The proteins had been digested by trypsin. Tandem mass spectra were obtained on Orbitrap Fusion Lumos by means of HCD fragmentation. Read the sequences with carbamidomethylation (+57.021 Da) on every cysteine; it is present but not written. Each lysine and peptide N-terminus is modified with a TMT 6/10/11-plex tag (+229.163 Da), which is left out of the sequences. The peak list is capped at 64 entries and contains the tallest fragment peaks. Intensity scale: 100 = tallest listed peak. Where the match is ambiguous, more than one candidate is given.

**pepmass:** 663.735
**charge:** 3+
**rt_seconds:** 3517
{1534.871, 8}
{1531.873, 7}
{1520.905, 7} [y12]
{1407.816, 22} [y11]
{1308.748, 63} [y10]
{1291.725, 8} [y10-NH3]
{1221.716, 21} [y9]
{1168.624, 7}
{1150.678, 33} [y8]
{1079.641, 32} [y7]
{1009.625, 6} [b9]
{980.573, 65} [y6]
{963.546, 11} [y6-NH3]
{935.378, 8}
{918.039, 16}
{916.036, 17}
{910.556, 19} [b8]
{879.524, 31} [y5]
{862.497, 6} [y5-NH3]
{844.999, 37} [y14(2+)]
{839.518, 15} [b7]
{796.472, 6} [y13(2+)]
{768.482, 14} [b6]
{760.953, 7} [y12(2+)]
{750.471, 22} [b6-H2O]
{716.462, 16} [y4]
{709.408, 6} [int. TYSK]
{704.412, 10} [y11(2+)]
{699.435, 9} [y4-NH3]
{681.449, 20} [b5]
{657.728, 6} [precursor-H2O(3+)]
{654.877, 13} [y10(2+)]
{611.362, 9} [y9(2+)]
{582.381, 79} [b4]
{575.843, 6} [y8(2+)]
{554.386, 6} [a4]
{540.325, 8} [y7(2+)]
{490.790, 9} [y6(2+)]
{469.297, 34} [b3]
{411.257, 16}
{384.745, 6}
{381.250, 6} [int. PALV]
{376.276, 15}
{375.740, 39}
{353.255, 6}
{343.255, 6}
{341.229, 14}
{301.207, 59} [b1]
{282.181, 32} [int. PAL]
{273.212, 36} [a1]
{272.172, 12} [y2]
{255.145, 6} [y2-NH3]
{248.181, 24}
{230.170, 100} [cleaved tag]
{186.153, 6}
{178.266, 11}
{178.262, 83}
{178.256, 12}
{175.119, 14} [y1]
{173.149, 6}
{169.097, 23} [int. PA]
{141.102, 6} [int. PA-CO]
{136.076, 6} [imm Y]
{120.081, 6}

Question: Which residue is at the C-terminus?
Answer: Arginine (R).

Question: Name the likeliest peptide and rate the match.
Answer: APALVSAAVTYSKPR 0.99

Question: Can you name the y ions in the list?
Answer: y1, y2, y4, y5, y6, y7, y8, y9, y10, y11, y12, y13 and y14.

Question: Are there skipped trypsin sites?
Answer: None were missed.

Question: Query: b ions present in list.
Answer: b1, b3, b4, b5, b6, b7, b8 and b9.